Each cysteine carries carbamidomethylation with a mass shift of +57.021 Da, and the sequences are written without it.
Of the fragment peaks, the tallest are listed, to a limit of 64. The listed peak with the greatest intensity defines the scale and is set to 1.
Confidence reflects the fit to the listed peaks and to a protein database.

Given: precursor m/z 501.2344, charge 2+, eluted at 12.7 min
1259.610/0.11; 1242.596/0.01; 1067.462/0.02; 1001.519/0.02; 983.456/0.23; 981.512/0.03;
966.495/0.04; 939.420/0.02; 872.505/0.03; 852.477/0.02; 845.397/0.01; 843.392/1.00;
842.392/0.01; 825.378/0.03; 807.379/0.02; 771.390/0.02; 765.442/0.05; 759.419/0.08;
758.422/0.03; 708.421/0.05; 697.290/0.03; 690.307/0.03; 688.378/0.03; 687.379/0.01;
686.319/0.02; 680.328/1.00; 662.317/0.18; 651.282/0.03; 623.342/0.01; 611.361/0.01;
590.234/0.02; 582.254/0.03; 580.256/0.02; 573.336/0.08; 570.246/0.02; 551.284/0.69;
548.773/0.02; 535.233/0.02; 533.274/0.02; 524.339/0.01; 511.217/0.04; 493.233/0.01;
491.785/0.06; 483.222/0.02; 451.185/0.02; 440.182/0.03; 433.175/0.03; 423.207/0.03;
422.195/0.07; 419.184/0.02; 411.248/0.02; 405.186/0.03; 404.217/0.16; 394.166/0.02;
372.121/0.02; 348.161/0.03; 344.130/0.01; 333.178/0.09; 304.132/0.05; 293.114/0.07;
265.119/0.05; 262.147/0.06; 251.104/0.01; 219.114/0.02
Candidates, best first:
* GTYEFAADK: 0.99
Modifications: none
Elemental formula: C45H64N10O16
Calculated mass: 1000.4502 Da
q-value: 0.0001
Residues the ladder does not order: G1-T2, A7-K9
Assigned peaks: y7 843.392 | y6 680.328 | y5 551.284 | y6-H2O 662.317 | y4 404.217 | y3 333.178 | internal YE 293.114 | y7++ 422.195 | b3-H2O 304.132 | internal TY 265.119 | internal YEFA 511.217 | internal YEF 440.182 | b4-H2O 433.175 | y7-H2O 825.378 | b6-H2O 651.282 | b4 451.185 | y5-H2O 533.274 | internal FA 219.114

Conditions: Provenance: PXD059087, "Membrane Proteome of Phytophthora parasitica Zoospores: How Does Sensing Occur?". Organism of origin: Phytophthora nicotianae. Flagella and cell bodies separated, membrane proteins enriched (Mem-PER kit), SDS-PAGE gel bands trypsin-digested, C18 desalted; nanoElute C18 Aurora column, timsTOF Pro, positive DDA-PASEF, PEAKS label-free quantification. Experimental condition: material: zoospore flagella membrane fraction; time: zoospore stage; medium: V8 liquid medium, then 2% water agar for 7 days, zoospores released in water; extract: membrane-enriched (Mem-PER), SDS-PAGE gel band in-gel tryptic digest. For digestion, trypsin was used. MS instrument: timsTOF Pro.